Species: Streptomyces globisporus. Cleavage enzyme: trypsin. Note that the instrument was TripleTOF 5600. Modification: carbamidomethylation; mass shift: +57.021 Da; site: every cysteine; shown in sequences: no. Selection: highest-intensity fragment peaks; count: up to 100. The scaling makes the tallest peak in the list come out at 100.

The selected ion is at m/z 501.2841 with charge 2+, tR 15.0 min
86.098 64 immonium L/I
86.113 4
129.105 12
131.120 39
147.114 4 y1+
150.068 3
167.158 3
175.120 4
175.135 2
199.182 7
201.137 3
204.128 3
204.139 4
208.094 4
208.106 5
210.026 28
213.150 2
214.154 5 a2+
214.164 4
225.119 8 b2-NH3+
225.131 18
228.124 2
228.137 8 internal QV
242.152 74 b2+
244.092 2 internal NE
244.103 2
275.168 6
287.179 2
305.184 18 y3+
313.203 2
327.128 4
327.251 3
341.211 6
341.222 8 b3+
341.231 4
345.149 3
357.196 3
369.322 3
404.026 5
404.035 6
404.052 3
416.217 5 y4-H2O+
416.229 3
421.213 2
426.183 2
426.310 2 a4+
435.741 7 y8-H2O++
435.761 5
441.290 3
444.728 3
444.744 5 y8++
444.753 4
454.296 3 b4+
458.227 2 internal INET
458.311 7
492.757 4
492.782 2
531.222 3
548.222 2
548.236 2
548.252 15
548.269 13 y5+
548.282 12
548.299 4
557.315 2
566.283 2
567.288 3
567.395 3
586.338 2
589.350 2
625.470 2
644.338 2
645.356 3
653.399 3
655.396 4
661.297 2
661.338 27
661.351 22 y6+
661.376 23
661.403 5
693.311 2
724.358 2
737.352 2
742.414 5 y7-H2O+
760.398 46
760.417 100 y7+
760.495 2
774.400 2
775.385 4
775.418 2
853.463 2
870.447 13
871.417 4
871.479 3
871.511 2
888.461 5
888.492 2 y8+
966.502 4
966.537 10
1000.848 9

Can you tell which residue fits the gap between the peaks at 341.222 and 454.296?
The residue mass of leucine or isoleucine (L/I) is 113.084, which matches the gap of 113.074.

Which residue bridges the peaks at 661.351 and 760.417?
Gap: 99.066 | Match: valine (V) | Residue mass: 99.068

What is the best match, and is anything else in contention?
LQVINETGK
Probability correct: 98%
Alternatives: none in contention

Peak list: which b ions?
b2, b3 and b4.

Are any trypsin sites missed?
No site was missed.

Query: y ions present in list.
y1, y3, y5, y6, y7 and y8.